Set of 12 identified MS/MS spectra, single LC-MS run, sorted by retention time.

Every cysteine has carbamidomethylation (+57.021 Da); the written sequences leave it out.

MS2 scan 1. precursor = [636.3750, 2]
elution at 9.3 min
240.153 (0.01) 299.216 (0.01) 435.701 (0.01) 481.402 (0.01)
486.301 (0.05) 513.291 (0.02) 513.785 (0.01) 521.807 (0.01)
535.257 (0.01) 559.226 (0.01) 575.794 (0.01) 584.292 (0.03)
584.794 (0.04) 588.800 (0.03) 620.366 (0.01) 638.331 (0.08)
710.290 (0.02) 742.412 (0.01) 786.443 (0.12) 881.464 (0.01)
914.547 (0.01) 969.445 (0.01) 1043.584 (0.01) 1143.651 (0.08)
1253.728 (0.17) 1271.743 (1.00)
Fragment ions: 786.443 y8, 914.547 y9 +K, 521.807 y10²⁺ +Q, 1143.651 y11 +T, 486.301 b4, 513.291 y10-NH3²⁺, 1271.743 precursor
Proposed peptides:
1) KTQKPGVTGTVR: very likely
Modified residues: none
Theoretical neutral mass: 1270.7357 Da
From protein: TonB-dependent receptor (CCNA_00858, A0A0H3C6P3)

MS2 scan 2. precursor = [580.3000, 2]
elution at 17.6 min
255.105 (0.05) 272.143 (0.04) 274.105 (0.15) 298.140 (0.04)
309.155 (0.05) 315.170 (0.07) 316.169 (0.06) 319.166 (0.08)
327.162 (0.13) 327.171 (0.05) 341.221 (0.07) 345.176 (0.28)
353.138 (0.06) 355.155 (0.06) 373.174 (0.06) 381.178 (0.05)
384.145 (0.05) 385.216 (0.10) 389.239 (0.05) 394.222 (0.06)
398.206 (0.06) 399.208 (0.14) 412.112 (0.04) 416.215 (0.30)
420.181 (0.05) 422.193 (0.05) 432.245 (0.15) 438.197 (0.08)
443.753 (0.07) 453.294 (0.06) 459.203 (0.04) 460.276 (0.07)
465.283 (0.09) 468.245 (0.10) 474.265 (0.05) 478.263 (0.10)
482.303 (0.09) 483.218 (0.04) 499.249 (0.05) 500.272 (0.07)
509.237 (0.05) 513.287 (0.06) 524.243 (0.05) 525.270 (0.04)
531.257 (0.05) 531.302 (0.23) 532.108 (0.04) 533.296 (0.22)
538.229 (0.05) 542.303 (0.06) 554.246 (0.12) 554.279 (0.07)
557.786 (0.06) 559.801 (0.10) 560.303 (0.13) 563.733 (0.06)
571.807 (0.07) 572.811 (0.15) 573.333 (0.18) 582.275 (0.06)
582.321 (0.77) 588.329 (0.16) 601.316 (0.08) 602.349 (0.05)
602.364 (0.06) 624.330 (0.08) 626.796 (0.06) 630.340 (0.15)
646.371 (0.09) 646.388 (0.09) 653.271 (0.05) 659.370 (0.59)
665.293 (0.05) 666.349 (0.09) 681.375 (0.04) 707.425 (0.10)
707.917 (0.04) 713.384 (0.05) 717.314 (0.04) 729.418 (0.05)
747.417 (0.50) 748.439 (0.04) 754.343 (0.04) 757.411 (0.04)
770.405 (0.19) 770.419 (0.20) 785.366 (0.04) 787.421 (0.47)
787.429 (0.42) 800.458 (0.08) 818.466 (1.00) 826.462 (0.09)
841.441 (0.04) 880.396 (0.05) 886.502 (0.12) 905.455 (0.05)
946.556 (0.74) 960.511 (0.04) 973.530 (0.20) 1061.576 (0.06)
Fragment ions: 389.239 y3 +LEK, 460.276 y4 +A, 588.329 y5 +Q, 659.370 y6 +A, 787.429 y7 +Q, 394.222 y7²⁺, 886.502 y8 +V, 443.753 y8²⁺, 973.530 y9 +S, 274.105 b3 +ADS, 373.174 b4 +V, 770.405 y7-NH3, 385.216 y7-H2O²⁺, 478.263 y9-H2O²⁺, 355.155 b4-H2O, 483.218 b5-H2O, 554.246 b6-H2O, 754.343 b8-NH3, 345.176 a4
Proposed peptides:
1) ADSVQAQALEK: near certain
Modified residues: none
Theoretical neutral mass: 1158.5881 Da
From protein: Localization factor PodJL (podJ, B8GXA0)

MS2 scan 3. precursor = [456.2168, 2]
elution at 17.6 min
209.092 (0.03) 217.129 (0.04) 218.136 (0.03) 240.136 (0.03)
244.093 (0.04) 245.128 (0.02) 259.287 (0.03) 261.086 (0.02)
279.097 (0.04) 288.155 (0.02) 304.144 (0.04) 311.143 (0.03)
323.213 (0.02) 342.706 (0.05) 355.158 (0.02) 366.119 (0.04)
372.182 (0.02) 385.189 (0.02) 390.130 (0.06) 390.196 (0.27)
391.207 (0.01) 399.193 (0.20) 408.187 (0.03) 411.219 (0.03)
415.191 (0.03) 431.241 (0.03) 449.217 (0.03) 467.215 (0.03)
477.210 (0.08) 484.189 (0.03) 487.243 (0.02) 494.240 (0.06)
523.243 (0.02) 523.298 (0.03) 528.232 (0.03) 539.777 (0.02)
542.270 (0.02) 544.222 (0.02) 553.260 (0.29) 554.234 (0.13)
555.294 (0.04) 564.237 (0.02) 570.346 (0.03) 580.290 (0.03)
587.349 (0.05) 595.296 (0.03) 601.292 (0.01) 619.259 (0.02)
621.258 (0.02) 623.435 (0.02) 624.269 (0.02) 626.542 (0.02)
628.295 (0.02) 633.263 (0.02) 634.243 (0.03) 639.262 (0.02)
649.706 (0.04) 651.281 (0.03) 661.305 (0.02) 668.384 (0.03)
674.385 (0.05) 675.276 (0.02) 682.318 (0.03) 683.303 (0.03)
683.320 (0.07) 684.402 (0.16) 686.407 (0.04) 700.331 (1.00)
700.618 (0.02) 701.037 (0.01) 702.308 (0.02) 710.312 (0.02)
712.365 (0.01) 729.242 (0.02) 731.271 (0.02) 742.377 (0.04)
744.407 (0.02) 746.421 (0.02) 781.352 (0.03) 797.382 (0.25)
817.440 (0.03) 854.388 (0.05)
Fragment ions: 390.196 y3 +NEK, 553.260 y4 +Y, 700.331 y5 +F, 797.382 y6 +P, 399.193 y6²⁺, 854.388 y7 +G, 372.182 y3-H2O, 682.318 y5-H2O, 683.303 y5-NH3, 619.259 b6-NH3, 244.093 int. NE, 245.128 int. PF, 408.187 int. PFY
Proposed peptides:
1) GGPFYNEK: near certain
Modified residues: none
Theoretical neutral mass: 910.4185 Da
From protein: Cytochrome c1 (CCNA_00507, A0A0H3C704)

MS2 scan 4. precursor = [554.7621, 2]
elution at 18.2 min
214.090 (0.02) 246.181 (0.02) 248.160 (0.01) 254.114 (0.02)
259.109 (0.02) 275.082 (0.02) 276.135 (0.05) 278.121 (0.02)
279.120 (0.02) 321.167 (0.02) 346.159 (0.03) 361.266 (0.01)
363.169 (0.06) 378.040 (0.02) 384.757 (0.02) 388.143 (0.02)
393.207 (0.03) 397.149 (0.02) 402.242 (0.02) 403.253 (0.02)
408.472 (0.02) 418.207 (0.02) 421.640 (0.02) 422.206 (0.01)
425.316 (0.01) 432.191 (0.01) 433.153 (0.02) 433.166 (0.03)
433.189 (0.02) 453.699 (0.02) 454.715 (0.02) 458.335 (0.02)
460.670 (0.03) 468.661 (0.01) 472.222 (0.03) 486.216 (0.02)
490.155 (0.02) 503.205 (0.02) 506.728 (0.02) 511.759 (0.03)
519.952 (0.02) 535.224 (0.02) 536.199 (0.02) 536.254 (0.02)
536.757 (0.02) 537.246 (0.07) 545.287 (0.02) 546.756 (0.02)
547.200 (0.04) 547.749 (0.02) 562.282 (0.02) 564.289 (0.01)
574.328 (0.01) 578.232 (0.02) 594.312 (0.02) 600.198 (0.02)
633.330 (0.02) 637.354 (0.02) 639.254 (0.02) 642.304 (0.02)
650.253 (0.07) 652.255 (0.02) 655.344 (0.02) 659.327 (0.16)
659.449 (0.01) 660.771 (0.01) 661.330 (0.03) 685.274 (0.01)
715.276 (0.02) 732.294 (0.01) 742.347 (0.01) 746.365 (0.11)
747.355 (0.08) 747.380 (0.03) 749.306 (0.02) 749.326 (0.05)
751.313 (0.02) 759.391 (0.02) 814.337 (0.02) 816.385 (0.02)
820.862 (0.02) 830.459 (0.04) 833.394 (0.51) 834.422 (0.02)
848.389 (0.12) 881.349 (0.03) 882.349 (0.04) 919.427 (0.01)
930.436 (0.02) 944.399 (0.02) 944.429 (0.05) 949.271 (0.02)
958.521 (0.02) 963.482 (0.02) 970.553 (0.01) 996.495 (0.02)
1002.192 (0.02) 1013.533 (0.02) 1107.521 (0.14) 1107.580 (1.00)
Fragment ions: 402.242 y4, 562.282 y5 +C, 659.327 y6 +P, 746.365 y7 +S, 833.394 y8 +S, 276.135 b2 +FQ, 363.169 b3 +S, 642.304 y6-NH3, 944.429 y9-NH3, 472.222 y9-H2O²⁺, 259.109 b2-NH3, 432.191 b4-H2O, 433.166 b4-NH3, 275.082 int. CGG
Proposed peptides:
1) FQSSPCGGLR: near certain
Modified residues: only the fixed ones
Theoretical neutral mass: 1107.5131 Da
From protein: DNA ligase-associated metallophosphoesterase (CCNA_02122, A0A0H3CB61)

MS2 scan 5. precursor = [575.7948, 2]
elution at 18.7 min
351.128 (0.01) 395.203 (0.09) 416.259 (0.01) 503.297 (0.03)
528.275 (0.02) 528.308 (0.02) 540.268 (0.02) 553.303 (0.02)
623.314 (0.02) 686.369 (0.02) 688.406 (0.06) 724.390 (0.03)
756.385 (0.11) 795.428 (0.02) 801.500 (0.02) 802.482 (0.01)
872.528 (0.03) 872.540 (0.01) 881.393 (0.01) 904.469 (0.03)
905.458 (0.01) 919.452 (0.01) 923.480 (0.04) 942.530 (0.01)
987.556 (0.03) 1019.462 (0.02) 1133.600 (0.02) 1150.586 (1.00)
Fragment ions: 395.203 y3 +YGR, 623.314 y5 +LD, 881.393 y7 +EE, 528.275 b4, 756.385 b6 +LD, 919.452 b7 +Y, 1150.586 precursor
Proposed peptides:
1) LREELDYGR: very likely
Modified residues: none
Theoretical neutral mass: 1149.5778 Da
From protein: 2-polyprenylphenol 6-hydroxylase accessory protein ubiB (CCNA_03421, A0A0H3CD82)

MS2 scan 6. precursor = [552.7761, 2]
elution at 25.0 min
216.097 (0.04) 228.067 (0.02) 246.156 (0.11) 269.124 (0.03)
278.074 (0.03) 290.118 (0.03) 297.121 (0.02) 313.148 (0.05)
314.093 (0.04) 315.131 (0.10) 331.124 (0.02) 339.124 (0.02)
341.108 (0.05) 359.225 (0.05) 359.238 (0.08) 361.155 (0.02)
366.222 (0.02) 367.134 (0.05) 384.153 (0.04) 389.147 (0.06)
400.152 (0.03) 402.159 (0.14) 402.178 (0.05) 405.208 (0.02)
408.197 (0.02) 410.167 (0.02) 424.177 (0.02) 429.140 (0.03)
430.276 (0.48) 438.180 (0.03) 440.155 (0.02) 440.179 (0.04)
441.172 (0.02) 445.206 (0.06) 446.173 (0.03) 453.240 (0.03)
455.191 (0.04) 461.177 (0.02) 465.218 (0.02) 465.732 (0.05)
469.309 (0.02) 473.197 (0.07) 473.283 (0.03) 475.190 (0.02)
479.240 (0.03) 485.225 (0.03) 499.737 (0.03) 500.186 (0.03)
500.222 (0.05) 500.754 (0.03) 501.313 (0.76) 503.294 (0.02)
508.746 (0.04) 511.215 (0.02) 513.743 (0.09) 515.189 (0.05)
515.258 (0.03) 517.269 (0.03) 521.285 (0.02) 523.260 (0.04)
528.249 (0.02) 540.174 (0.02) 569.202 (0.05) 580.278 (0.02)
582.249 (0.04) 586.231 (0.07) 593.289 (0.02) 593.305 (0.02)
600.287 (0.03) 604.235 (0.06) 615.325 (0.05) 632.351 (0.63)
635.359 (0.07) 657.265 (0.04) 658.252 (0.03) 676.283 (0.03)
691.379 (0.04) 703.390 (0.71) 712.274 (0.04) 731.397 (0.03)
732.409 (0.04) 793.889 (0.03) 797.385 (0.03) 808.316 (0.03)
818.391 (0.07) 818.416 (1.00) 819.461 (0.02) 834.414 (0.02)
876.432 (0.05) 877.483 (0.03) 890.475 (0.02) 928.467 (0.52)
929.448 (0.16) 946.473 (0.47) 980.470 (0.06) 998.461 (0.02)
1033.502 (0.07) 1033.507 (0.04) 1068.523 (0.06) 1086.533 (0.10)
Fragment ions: 246.156 y2 +AR, 359.238 y3 +L, 430.276 y4 +A, 501.313 y5 +A, 632.351 y6 +M, 703.390 y7 +A, 818.416 y8 +D, 946.473 y9 +Q, 1033.507 y10 +S, 402.159 b4, 473.197 b5 +A, 604.235 b6 +M, 615.325 y6-NH3, 928.467 y9-H2O, 929.448 y9-NH3, 508.746 y10-NH3²⁺, 269.124 b3-H2O, 384.153 b4-H2O, 455.191 b5-H2O, 586.231 b6-H2O, 657.265 b7-H2O, 658.252 b7-NH3, 216.097 int. SQ, 315.131 int. QDA, 331.124 int. SQD, 389.147 int. DAMA
Proposed peptides:
1) ASQDAMAALAR: near certain
Modified residues: none
Theoretical neutral mass: 1103.5393 Da
From protein: Aspartate racemase (CCNA_02113, A0A0H3C877)

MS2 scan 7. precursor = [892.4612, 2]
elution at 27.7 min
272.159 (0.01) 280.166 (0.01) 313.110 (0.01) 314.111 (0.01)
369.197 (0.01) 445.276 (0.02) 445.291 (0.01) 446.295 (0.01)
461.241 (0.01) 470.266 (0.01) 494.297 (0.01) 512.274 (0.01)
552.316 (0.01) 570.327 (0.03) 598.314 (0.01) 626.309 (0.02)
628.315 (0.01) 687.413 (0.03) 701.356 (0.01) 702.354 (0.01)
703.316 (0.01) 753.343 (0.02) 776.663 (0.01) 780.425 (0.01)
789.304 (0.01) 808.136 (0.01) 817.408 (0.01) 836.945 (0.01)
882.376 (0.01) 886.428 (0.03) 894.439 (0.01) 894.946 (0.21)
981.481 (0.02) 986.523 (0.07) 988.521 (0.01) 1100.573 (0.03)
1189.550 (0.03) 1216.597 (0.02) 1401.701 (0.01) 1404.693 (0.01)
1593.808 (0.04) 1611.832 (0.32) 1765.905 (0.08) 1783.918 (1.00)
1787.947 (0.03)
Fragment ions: 445.291 y4, 687.413 y6 +LE, 986.523 y9 +PSD, 1100.573 y10 +N, 1401.701 y13 +SVD, 701.356 y13²⁺, 1611.832 y15 +PI, 470.266 b5, 1593.808 y15-H2O, 1783.918 precursor, 512.274 int. PISVD
Proposed peptides:
1) TAPISVDNPSDLEAARK: very likely
Modified residues: none
Theoretical neutral mass: 1782.9112 Da
From protein: 3-deoxy-manno-octulosonate cytidylyltransferase (CCNA_03029, A0A0H3CB80)

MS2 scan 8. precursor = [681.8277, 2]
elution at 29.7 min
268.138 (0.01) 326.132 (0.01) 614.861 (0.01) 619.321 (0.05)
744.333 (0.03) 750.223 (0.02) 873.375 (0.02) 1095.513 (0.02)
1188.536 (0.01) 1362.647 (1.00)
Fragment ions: 619.321 y5, 1095.513 y9, 268.138 b2 +(-17.03)-QR, 744.333 b6, 873.375 b7 +E, 1188.536 b10 +MLA, 1362.647 precursor
Proposed peptides:
1) (-17.03)-QRPTYDEMLAR: very likely
Modified residues: cyclisation to pyroglutamate on the N-terminus
Theoretical neutral mass: 1361.6398 Da
From protein: Diaminopimelate decarboxylase (lysA, A0A0H3C9G7)

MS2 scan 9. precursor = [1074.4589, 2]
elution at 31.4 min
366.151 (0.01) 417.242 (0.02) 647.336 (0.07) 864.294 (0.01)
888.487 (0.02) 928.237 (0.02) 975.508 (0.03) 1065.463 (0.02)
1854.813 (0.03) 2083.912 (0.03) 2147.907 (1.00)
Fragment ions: 417.242 y3 +IER, 647.336 y5 +TE, 888.487 y8 +GAI, 975.508 y9 +S, 366.151 b3 +YMA, 1065.463 precursor-H2O²⁺, 2147.907 precursor
Proposed peptides:
1) YMAETM(+15.99)GDEESGAITEIER: very likely
2) YM(+15.99)AETMGDEESGAITEIER: long shot
Modified residues: oxidation on M6
Theoretical neutral mass: 2146.9035 Da
From protein: Conserved hypothetical cytosolic protein (CCNA_01139, A0A0H3C6K4)

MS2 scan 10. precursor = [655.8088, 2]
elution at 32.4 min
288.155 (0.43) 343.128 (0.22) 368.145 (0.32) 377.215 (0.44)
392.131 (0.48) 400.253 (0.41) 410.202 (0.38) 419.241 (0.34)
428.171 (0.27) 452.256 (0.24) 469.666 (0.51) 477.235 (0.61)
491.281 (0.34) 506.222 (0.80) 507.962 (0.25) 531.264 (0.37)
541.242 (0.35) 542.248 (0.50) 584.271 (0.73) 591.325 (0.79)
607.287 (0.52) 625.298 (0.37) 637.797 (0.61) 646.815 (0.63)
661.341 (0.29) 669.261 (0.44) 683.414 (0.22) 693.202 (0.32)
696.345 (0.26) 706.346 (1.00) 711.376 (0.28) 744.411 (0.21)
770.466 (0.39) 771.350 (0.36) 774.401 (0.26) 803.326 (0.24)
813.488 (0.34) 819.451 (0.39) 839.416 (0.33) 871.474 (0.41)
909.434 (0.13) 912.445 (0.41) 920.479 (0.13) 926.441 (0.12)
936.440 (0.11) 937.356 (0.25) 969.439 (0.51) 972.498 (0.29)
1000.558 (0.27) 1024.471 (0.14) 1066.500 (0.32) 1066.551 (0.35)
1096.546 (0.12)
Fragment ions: 419.241 y3 +PFR, 591.325 y5 +TA, 706.346 y6 +D, 819.451 y7 +L, 920.479 y8 +T, 803.326 b8-H2O
Proposed peptides:
1) MDGSTLDTAPFR: very likely
Modified residues: none
Theoretical neutral mass: 1309.5973 Da
From protein: Feruloyl-CoA synthetase (CCNA_00395, A0A0H3C4G9)

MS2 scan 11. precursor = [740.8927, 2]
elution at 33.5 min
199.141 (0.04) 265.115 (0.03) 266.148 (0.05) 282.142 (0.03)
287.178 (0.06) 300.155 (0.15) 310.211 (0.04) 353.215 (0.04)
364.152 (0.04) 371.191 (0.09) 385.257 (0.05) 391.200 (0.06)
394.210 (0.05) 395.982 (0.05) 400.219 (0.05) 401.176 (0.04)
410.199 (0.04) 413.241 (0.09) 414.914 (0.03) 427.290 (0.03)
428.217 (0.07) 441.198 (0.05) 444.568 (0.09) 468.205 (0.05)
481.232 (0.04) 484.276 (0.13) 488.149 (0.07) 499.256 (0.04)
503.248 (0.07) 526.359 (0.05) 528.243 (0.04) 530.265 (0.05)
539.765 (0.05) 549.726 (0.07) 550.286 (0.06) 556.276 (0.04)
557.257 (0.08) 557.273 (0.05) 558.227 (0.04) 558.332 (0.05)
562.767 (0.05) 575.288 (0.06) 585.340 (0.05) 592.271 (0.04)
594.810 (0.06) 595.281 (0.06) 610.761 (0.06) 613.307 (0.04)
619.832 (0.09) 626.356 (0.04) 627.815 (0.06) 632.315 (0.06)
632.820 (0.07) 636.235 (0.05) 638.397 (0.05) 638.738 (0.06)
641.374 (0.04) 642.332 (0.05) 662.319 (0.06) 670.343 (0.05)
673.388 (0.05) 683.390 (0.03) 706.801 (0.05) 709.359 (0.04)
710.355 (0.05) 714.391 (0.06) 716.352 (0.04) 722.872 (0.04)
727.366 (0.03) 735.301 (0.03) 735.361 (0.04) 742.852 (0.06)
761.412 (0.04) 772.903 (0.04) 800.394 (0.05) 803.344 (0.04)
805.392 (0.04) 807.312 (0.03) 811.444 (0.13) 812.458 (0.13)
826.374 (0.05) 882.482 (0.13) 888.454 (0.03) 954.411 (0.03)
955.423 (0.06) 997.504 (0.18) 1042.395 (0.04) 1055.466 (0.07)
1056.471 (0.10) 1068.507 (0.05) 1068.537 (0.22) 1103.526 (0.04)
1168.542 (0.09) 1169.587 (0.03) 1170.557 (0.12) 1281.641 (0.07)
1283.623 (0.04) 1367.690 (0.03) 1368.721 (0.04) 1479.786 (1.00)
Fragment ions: 385.257 y3 +PLR, 683.390 y6 +PSN, 811.444 y8 +AG, 882.482 y9 +A, 997.504 y10 +D, 499.256 y10²⁺, 1068.537 y11 +A, 619.832 y13²⁺ +GL, 1367.690 y14 +E, 300.155 b3 +IEG, 413.241 b4 +L, 484.276 b5 +A, 670.343 b7 +DA, 282.142 b3-H2O
Proposed peptides:
1) IEGLADAAGPSNPLR: near certain
Modified residues: none
Theoretical neutral mass: 1479.7682 Da
From protein: Cytochrome bd-type quinol oxidase, subunit 2 cydB (cydB, A0A0H3C6L1)

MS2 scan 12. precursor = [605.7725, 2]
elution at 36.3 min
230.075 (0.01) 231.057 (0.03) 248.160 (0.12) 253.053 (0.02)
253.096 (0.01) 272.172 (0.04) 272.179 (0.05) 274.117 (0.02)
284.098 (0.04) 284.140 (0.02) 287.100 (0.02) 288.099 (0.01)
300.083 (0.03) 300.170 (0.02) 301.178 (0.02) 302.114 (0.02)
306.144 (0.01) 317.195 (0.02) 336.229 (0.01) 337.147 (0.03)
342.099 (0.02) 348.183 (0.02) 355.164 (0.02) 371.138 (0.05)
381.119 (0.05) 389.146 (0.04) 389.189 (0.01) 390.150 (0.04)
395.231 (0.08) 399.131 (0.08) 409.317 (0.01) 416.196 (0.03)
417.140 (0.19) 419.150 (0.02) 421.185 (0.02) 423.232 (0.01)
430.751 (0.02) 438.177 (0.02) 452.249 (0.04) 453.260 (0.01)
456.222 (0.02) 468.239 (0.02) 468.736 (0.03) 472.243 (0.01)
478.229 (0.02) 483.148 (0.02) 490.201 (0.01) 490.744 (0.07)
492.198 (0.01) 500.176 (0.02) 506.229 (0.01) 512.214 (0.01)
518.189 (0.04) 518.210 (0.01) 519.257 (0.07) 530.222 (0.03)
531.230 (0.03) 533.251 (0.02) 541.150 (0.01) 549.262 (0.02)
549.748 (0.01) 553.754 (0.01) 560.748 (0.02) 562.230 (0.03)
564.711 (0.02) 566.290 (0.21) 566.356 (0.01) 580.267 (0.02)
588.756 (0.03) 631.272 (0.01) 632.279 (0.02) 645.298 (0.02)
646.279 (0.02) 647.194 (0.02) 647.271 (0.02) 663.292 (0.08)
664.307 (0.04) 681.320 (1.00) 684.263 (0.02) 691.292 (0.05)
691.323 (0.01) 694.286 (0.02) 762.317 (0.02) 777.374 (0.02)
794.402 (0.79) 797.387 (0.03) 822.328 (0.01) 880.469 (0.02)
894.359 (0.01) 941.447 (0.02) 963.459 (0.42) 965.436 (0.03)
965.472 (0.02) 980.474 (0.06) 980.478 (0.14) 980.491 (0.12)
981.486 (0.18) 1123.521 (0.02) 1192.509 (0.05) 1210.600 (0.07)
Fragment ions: 248.160 y2 +TK, 395.231 y3 +F, 452.249 y4 +G, 566.290 y5 +N, 681.320 y6 +D, 794.402 y7 +I, 980.478 y8 +W, 490.744 y8²⁺, 417.140 b3 +DDW, 530.222 b4 +I, 549.262 y5-NH3, 777.374 y7-NH3, 389.189 y7-NH3²⁺, 963.459 y8-NH3, 399.131 b3-H2O, 512.214 b4-H2O, 389.146 a3, 230.075 int. DN, 274.117 int. DW-CO, 287.100 int. DNG, 300.170 int. WI, 302.114 int. DW, 306.144 int. GFT
Proposed peptides:
1) DDWIDNGFTK: near certain
Modified residues: none
Theoretical neutral mass: 1209.5302 Da
From protein: TonB-dependent receptor (CCNA_02048, A0A0H3C9P0)

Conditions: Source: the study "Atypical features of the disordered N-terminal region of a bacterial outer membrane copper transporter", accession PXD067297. In terms of species, the sample is from Caulobacter vibrioides NA1000. Sample conditions: strain: NA1000; medium: PYE. Proteolytic enzyme: trypsin. Recorded on timsTOF Pro.